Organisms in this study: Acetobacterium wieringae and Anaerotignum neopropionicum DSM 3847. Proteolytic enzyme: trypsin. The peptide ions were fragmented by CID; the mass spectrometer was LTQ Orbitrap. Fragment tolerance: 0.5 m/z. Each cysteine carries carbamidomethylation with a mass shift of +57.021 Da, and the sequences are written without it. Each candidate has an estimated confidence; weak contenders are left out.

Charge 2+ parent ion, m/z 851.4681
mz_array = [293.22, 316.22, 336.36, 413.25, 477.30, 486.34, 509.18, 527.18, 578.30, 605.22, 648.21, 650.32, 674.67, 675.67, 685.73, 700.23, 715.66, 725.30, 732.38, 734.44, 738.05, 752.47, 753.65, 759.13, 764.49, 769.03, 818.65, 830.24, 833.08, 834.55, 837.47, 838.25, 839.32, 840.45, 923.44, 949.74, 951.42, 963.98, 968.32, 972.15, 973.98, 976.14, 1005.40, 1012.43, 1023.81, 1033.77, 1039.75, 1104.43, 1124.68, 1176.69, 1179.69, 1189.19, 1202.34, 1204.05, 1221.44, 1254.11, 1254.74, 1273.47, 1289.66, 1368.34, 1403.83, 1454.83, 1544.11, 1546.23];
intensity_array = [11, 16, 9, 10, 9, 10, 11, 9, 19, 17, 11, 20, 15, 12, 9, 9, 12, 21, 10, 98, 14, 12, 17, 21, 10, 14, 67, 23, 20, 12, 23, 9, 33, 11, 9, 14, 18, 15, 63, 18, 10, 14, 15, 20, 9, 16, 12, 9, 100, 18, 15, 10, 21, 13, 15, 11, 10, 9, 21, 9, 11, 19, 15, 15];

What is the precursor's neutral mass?
With 1.00728 as the proton mass, (m/z − 1.00728) × 2 = 1700.922 Da.

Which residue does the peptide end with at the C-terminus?
Phenylalanine [F].

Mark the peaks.
- y5, 578.30
- y6 +R, 734.44
- y10, 1176.69
- y11 +I, 1289.66
- y13++ +QG, 738.05
- b4, 413.25
- b10, 1124.68
- b8-H2O, 837.47
- b7-NH3 or b13++, 725.30

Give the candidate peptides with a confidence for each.
NIQGITDLIRPDISF
Estimated confidence: high, 99%